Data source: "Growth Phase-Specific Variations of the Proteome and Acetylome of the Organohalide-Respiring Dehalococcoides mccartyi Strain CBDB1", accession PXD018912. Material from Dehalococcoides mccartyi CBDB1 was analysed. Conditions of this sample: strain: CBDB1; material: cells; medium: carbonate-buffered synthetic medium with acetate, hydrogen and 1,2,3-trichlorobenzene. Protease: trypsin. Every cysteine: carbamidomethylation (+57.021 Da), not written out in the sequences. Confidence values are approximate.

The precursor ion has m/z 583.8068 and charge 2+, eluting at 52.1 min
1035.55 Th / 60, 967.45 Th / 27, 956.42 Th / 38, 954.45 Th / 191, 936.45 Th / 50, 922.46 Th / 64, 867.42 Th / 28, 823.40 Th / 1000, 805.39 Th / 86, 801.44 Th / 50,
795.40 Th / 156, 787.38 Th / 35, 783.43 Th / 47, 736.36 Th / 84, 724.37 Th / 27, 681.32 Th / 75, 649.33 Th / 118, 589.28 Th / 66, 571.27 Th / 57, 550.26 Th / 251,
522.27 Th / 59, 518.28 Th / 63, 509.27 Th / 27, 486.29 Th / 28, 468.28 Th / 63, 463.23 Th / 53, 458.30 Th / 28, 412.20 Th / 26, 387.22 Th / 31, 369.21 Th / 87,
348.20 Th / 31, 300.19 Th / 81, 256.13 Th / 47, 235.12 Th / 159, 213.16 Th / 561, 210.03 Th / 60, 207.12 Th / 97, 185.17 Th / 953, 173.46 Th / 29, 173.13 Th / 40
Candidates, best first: unidentified